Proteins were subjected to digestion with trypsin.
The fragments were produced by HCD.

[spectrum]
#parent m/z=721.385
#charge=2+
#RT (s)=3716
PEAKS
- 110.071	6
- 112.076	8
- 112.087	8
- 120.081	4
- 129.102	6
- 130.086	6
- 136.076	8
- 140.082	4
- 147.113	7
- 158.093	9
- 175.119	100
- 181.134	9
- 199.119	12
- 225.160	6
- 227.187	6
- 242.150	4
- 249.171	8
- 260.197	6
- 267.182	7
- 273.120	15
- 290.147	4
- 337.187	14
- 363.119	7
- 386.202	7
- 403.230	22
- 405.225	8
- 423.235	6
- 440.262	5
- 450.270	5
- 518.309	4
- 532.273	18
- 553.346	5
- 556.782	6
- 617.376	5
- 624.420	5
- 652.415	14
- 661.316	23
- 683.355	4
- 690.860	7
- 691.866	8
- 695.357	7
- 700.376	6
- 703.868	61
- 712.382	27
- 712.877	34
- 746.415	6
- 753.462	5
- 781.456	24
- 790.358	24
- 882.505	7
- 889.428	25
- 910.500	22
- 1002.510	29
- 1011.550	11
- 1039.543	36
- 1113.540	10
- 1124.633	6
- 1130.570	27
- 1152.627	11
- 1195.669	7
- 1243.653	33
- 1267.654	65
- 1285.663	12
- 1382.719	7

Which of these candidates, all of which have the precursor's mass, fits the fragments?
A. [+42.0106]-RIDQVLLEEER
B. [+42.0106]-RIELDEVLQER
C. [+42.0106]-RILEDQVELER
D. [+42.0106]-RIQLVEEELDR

Choice D ([+42.0106]-RIQLVEEELDR). Tally of matched b and y ions: 5 for A, 5 for B, 5 for C and 19 for D.

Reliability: 99%
Ion assignments:
y1: 175.119
y2: 290.147
y3: 403.230
y4: 532.273
y5: 661.316
y6: 790.358
y7: 889.428
y8: 1002.510
y9: 1130.570
y10: 1243.653
b1: 199.119
b3: 440.262
b4: 553.346
b5: 652.415
b6: 781.456
b7: 910.500
b8: 1039.543
b9: 1152.627
b10: 1267.654
y1-NH3: 158.093
y2-NH3: 273.120
y3-NH3: 386.202
y9-NH3: 1113.540
y9-H2O²⁺: 556.782
b3-NH3: 423.235
a5: 624.420
a6: 753.462
a7: 882.505
a8: 1011.550
a9: 1124.633
precursor-H2O²⁺: 712.382
precursor-NH3²⁺: 712.877
int. IQ: 242.150
imm(R-NH3): 112.087